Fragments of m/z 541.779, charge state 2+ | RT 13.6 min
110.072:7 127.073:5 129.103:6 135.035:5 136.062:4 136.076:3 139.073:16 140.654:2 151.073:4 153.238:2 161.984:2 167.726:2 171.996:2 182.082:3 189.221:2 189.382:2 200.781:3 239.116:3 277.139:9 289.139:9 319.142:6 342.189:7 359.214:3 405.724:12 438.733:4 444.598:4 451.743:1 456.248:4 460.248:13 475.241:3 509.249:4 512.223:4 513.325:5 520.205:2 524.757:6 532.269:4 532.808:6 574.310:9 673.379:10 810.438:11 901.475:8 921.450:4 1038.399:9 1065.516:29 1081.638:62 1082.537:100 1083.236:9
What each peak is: 182.082: y1; 319.142: y2; 475.241: y3; 574.310: y4; 673.379: y5; 810.438: y6; 405.724: y6++; 456.248: y7++; 509.249: b5; 901.475: b8; 110.072: imm. H; 136.076: imm. Y
Putative peptide: NGTHVVRHY (prob. 0.99)
Modified residues: none
Chemical formula: C47H71N17O13
Calculated monoisotopic mass: 1081.5417 Da
Explained intensity: 19%
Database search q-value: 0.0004
Taxon: Homo sapiens
Neutral mass: 1081.543 Da

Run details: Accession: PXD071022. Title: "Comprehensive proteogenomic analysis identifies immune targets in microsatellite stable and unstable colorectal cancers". Sample: Homo sapiens. Experimental condition: material: primary tumor tissue (colon); clinical group: colorectal adenocarcinoma; extract: HLA class I peptides (W6/32 immunoprecipitation). Digestion protocol: none (no protease). MS/MS acquired on Orbitrap Ascend.